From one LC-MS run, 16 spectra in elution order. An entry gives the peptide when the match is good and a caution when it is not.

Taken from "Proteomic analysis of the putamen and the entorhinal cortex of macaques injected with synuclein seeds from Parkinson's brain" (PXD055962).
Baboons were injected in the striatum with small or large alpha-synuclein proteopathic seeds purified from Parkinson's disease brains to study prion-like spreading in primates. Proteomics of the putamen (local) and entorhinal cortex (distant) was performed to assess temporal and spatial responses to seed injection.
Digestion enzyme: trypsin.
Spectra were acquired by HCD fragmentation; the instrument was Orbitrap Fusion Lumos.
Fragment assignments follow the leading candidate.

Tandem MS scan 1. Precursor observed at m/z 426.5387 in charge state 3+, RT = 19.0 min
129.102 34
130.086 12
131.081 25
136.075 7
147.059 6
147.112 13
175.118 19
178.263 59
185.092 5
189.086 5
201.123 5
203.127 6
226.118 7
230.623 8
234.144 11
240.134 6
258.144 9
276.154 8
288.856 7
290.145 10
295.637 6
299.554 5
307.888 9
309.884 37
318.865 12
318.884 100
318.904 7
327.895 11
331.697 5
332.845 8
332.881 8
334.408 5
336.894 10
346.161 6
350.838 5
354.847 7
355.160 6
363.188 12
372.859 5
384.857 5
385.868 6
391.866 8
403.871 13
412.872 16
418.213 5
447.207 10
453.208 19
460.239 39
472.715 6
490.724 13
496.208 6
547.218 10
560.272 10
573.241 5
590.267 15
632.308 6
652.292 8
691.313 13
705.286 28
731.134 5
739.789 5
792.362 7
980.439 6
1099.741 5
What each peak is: 147.112 (y1 +K), 276.154 (y2 +E), 363.188 (y3 +S), 460.239 (y4 +P), 230.623 (y4++), 560.272 (y9++), 447.207 (b4), 590.267 (b5 +E[+14.0157]), 295.637 (b5++), 705.286 (b6 +D), 129.102 (y1-H2O), 130.086 (y1-NH3), 258.144 (y2-H2O), 346.161 (y3-NH3), 573.241 (b5-NH3), 131.081 (a2), 547.218 (internal C[+57.0215]KE[+14.0157]D)
Leading candidate: SAC[+57.0215]KE[+14.0157]DIPSEK
Match confidence: about even
Could also be: SAC[+57.0215]KED[+14.0157]IPSEK (less likely); SAC[+57.0215]K[+14.0157]EDIPSEK (less likely)

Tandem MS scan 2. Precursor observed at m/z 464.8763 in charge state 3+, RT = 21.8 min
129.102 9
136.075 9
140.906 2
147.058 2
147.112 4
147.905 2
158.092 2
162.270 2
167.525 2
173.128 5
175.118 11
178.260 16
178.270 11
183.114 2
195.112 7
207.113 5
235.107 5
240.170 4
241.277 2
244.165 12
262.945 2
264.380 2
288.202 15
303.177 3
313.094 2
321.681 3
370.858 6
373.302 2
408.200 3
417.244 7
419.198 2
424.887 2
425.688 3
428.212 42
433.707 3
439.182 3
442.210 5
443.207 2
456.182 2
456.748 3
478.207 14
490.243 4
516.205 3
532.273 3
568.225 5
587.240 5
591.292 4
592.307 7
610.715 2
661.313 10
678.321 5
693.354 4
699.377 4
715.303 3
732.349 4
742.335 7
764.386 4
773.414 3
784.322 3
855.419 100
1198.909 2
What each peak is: 175.118 (y1 +R), 478.207 (y3 +C[+57.0215]E[+14.0157]), 591.292 (y4 +I), 678.321 (y5 +S), 516.205 (b4), 587.240 (b5 +A), 715.303 (b6 +Q), 158.092 (y1-NH3), 784.322 (b7-H2O)
Leading candidate: DDREAQSIC[+57.0215]E[+14.0157]R
Match confidence: about even
Could also be: n/a

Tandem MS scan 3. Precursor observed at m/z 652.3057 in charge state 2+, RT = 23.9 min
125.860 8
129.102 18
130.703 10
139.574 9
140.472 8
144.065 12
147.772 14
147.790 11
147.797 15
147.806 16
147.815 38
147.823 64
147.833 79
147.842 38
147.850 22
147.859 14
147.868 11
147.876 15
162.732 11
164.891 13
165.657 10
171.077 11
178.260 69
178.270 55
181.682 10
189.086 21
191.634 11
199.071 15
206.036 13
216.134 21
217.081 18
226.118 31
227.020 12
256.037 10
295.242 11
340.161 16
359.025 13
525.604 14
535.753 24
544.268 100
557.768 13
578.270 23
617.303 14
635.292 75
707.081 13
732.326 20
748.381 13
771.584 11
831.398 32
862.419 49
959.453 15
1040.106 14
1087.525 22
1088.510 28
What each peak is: 578.270 (y5), 635.292 (y6 +G), 748.381 (y7 +L), 862.419 (y8 +N), 1087.525 (y10 +PQ), 544.268 (y10++), 217.081 (b2 +SE), 535.753 (y10-NH3++), 199.071 (b2-H2O), 189.086 (a2), 340.161 (internal PQN)
Leading candidate: SEPQNLGGTAC[+57.0215]R[+14.0157]
Match confidence: less likely
Could also be: n/a

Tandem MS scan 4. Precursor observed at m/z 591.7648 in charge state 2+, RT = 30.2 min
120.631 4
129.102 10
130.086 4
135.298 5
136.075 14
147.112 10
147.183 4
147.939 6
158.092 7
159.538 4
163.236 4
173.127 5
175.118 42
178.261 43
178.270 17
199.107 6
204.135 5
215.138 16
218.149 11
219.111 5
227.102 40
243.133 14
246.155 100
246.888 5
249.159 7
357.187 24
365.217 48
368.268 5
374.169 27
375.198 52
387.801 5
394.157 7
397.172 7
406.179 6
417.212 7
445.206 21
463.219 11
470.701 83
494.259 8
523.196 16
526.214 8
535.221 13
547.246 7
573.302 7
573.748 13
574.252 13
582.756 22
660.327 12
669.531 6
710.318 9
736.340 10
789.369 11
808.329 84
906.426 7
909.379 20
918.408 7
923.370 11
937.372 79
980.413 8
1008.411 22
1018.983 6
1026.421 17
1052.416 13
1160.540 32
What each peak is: 175.118 (y1 +R), 246.155 (y2 +A), 375.198 (y3 +E), 547.246 (y5 +GD), 660.327 (y6 +L), 789.369 (y7 +E), 918.408 (y8 +E), 535.221 (y9++ +E[+21.9819]), 394.157 (b3 +IE[+21.9819]E), 523.196 (b4 +E), 808.329 (b7 +LGD), 937.372 (b8 +E), 1008.411 (b9 +A), 158.092 (y1-NH3), 357.187 (y3-H2O), 1052.416 (y9-NH3), 526.214 (y9-H2O++), 909.379 (a8), 980.413 (a9), 582.756 (p-H2O++), 215.138 (internal EL-CO), 243.133 (internal EL)
Leading candidate: IEEELGDEAR with a sodium ion in place of a proton (+21.982 Da) (unlocalised)
Match confidence: highly likely
Could also be: n/a

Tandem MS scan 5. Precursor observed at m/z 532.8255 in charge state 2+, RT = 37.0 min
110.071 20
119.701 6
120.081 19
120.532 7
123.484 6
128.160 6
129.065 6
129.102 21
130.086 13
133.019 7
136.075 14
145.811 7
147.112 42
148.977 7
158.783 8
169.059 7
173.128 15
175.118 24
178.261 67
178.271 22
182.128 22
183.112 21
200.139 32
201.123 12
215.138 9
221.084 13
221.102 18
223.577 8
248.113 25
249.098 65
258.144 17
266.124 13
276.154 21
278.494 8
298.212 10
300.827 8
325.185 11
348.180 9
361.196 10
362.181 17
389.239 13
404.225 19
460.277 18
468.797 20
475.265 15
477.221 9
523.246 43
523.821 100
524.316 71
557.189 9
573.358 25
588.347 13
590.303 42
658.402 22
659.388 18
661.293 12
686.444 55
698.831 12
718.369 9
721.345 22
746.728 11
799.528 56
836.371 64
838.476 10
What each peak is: 147.112 (y1 +K), 276.154 (y2 +E), 389.239 (y3 +L), 460.277 (y4 +A), 573.358 (y5 +L), 686.444 (y6 +L), 799.528 (y7 +I), 468.797 (y8++ +H), 266.124 (b2 +QH), 129.102 (y1-H2O), 130.086 (y1-NH3), 258.144 (y2-H2O), 248.113 (b2-H2O), 249.098 (b2-NH3), 361.196 (b3-H2O), 362.181 (b3-NH3), 475.265 (b4-NH3), 588.347 (b5-NH3), 658.402 (b6-H2O), 659.388 (b6-NH3), 523.821 (p-H2O++), 524.316 (p-NH3++), 298.212 (internal LLA), 110.071 (immonium H)
Leading candidate: QHILLALEK
Match confidence: more likely than not
Could also be: n/a

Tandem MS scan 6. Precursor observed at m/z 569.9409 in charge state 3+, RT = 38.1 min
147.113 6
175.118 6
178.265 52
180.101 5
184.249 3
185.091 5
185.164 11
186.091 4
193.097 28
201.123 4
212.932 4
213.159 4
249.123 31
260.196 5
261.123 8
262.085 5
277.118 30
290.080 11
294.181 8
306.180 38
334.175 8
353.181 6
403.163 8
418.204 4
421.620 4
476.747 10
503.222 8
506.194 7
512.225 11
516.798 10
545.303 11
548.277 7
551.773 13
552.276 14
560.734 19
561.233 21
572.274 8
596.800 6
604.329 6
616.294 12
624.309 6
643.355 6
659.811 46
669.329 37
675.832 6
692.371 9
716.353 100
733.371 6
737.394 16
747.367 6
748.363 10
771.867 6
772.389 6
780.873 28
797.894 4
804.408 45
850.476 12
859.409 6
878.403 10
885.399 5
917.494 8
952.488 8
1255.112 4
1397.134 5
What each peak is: 175.118 (y1 +R), 551.773 (y9++), 616.294 (y10++ +E), 659.811 (y11++ +S), 716.353 (y12++ +L), 780.873 (y13++ +E), 277.118 (b2 +FE), 771.867 (y13-H2O++), 249.123 (a2), 552.276 (y9++ isotope)
Leading candidate: FELSENC[+71.0371]SERPGLR
Match confidence: less likely
Could also be: n/a

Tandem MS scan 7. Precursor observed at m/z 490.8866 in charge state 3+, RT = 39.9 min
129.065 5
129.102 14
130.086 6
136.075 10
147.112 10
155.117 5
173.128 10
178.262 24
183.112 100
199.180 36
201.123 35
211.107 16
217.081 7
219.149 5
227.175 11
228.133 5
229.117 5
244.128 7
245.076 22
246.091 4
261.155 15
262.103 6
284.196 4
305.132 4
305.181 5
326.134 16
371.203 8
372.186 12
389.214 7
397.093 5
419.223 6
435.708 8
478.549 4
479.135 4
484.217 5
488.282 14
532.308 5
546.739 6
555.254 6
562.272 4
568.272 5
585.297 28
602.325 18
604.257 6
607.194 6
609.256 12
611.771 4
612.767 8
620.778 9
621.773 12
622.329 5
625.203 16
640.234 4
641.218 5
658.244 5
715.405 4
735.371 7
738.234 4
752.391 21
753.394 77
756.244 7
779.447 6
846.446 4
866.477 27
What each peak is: 147.112 (y1 +K), 261.155 (y2 +N), 389.214 (y3 +Q), 488.282 (y4 +V), 602.325 (y5 +N), 715.405 (y6 +L), 846.446 (y7 +M), 621.773 (y10++ +DE[+23.9581]Q), 229.117 (b2 +EV), 625.203 (b5 +DE[+23.9581]Q), 756.244 (b6 +M), 129.102 (y1-H2O), 130.086 (y1-NH3), 244.128 (y2-NH3), 371.203 (y3-H2O), 372.186 (y3-NH3), 585.297 (y5-NH3), 555.254 (y9-H2O++), 612.767 (y10-H2O++), 211.107 (b2-H2O), 326.134 (b3-H2O), 479.135 (b4-H2O), 607.194 (b5-H2O), 738.234 (b6-H2O), 201.123 (a2), 397.093 (internal DE[+23.9581]Q)
Leading candidate: EVDEQMLNVQNK, carrying an aluminium ion in place of three protons (+23.958 Da) at an undetermined site
Match confidence: highly likely
Could also be: n/a

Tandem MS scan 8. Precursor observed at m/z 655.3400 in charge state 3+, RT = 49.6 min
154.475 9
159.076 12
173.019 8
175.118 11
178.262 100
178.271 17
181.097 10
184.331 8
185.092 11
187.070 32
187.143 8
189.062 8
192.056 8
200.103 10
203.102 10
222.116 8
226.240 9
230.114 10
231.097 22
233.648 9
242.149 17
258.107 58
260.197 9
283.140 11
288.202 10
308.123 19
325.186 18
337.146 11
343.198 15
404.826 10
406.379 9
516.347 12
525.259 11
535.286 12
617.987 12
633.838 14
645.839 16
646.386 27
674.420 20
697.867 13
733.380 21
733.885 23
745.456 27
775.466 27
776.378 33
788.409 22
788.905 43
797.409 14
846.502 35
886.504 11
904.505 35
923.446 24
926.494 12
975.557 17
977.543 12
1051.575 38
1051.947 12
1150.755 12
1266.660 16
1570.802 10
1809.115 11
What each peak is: 260.197 (y2 +LK), 516.347 (y4 +AK[+57.0215]), 674.420 (y6 +SA), 775.466 (y7 +T), 904.505 (y8 +E), 1051.575 (y9 +F), 1266.660 (y11 +SQ), 633.838 (y11++), 697.867 (y13++ +GA), 733.380 (y14++ +A), 797.409 (y15++ +Q), 187.070 (b2 +AD), 258.107 (b3 +A), 886.504 (y8-H2O), 788.409 (y15-H2O++), 788.905 (y15-NH3++), 159.076 (a2), 230.114 (a3), 200.103 (internal AGA), 733.885 (y14++ isotope)
Leading candidate: ADALQAGASQFETSAAK[+57.0215]LK
Match confidence: more likely than not
Could also be: n/a

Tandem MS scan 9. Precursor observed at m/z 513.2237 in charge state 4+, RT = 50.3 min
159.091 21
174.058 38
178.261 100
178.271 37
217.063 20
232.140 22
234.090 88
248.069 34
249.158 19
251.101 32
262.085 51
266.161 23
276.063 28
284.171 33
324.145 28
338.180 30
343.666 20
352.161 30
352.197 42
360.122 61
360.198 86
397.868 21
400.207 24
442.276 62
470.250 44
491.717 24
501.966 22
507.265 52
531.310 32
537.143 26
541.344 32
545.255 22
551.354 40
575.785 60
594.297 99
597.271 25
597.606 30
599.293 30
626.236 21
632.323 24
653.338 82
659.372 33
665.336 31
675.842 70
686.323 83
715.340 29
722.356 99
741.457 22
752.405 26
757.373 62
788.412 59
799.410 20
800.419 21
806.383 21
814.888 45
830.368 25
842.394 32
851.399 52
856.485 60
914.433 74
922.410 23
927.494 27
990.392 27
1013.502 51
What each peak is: 284.171 (y2 +HK), 470.250 (y3 +W), 599.293 (y4 +E), 686.323 (y5 +S), 343.666 (y5++), 799.410 (y6 +I), 400.207 (y6++), 914.433 (y7 +D), 1013.502 (y8 +V), 575.785 (y9++ +H), 632.323 (y10++ +L), 675.842 (y11++ +S), 757.373 (y12++ +Y), 814.888 (y13++ +D), 262.085 (b2 +SC[+71.0371]), 537.143 (b4 +C[+57.0215]D), 626.236 (b10++), 266.161 (y2-H2O), 234.090 (a2), 338.180 (internal SLH), 352.161 (internal HVD), 159.091 (immonium W)
Leading candidate: SC[+71.0371]C[+57.0215]DYSLHVDISEWHK
Match confidence: more likely than not
Could also be: n/a

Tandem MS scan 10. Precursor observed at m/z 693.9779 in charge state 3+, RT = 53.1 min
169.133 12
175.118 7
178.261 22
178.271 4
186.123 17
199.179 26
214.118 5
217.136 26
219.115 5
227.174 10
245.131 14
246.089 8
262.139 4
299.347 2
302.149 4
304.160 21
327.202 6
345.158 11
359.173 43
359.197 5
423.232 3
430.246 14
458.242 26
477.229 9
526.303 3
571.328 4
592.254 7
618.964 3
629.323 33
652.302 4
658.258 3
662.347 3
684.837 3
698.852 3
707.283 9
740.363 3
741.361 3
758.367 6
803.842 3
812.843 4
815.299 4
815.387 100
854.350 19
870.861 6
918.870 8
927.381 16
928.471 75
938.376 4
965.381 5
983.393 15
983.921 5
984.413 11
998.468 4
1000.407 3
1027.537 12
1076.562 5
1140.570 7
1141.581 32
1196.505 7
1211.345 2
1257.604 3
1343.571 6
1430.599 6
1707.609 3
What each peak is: 262.139 (y2 +DK), 477.229 (y4 +SQ), 592.254 (y5 +D), 707.283 (y6 +D), 854.350 (y7 +F), 983.393 (y8 +E), 1196.505 (y10 +NV), 1343.571 (y11 +F), 1430.599 (y12 +S), 812.843 (y14++ +GH), 927.381 (y16++ +NN[+0.9840]), 983.921 (y17++ +L), 227.174 (b2 +IL), 998.468 (b9), 965.381 (y8-H2O), 803.842 (y14-H2O++), 918.870 (y16-NH3++), 199.179 (a2)
Leading candidate: ILNN[+0.9840]GHSFNVEFDDSQDK
Match confidence: more likely than not
Could also be: ILN[+0.9840]NGHSFNVEFDDSQDK (less likely)

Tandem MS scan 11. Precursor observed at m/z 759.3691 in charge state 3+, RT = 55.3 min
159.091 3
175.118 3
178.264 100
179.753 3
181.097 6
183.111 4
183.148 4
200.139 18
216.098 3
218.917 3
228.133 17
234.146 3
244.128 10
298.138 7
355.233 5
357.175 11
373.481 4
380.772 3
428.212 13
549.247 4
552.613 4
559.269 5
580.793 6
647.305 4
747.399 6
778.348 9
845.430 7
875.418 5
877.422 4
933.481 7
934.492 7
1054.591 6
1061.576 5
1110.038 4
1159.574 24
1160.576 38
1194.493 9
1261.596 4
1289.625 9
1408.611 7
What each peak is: 175.118 (y1 +R), 549.247 (y4 +C[+71.0371]EA), 778.348 (y6 +TQ), 877.422 (y7 +V), 1408.611 (y12), 1110.038 (y20++), 355.233 (b4)
Leading candidate: GALILSNAQPSDTMVTQC[+71.0371]EAR
Match confidence: about even
Could also be: n/a

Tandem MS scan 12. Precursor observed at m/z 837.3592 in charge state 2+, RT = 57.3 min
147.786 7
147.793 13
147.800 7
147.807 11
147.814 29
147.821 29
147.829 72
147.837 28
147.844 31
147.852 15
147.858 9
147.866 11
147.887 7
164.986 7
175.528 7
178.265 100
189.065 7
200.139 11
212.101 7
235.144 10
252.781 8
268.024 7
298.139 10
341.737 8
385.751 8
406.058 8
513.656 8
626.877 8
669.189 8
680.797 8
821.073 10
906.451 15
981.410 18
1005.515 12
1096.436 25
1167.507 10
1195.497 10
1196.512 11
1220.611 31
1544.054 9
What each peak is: no assignments
Leading candidate: unknown

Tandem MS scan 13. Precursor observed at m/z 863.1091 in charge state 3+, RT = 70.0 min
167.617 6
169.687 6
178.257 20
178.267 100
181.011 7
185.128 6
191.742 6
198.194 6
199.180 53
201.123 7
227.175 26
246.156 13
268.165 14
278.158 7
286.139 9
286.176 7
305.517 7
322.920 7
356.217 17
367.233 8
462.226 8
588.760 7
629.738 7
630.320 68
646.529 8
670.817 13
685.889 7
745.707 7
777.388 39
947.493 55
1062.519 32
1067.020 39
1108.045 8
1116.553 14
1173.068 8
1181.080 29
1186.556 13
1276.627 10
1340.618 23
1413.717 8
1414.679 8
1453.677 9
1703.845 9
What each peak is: 246.156 (y2 +AR), 462.226 (y4 +SE), 630.320 (y6 +PA), 777.388 (y7 +F), 947.493 (y9 +GL), 1062.519 (y10 +D), 1703.845 (y16), 1067.020 (y20++), 1116.553 (y21++ +V), 1181.080 (y22++ +E), 227.175 (b2 +LL), 356.217 (b3 +E), 1108.045 (y21-NH3++), 199.180 (a2), 185.128 (internal AL), 286.139 (internal EVG)
Leading candidate: LLEVGSERPVSC[+71.0371]ALDGLFPASEAR
Match confidence: less likely
Could also be: n/a

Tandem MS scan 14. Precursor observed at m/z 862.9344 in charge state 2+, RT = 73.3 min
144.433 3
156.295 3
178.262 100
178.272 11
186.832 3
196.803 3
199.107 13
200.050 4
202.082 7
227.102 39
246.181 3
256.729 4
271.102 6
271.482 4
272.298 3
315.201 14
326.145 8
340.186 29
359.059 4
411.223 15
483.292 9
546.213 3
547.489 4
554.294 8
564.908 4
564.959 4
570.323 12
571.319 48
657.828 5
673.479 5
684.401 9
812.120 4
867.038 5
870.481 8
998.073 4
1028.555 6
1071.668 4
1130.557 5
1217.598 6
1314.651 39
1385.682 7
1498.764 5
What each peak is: 315.201 (y3 +PAK), 483.292 (y5 +PA), 570.323 (y6 +S), 1130.557 (y12), 1217.598 (y13 +S), 1314.651 (y14 +P), 657.828 (y14++), 1385.682 (y15 +A), 1498.764 (y16 +L), 227.102 (b2 +PE), 340.186 (b3 +L), 411.223 (b4 +A), 199.107 (a2)
Leading candidate: PELAPSTADSSVSPAPAK
Match confidence: highly likely
Could also be: n/a

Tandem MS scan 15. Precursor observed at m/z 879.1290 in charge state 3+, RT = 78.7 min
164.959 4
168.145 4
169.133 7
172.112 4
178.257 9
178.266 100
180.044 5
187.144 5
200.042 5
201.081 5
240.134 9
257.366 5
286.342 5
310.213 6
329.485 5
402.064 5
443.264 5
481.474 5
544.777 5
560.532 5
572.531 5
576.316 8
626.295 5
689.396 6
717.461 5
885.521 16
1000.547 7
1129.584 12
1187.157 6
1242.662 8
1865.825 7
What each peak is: 576.316 (y5), 689.396 (y6 +L), 885.521 (y8 +PV), 443.264 (y8++), 1000.547 (y9 +D), 1129.584 (y10 +E), 1242.662 (y11 +L), 240.134 (b2-H2O), 310.213 (internal PVL), 626.295 (internal PWVDQ)
Leading candidate: EKPWVDQNSPVLLEDPVLC[+71.0371]ALAK
Match confidence: less likely
Could also be: n/a

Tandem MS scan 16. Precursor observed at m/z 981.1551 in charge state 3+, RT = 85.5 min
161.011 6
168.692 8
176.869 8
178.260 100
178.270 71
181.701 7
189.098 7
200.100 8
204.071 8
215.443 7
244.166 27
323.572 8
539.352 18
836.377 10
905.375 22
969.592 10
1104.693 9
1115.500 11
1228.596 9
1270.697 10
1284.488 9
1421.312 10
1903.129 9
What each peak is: 244.166 (y2 +PK), 539.352 (y5 +PVV), 1270.697 (y12), 905.375 (b10), 1115.500 (b12 +PL), 1228.596 (b13 +L), 836.377 (b17++), 200.100 (internal GAA)
Leading candidate: N[+0.9840]GAAGPHSPDPLLDEQAFGDLADLPVVPK
Match confidence: about even
Could also be: n/a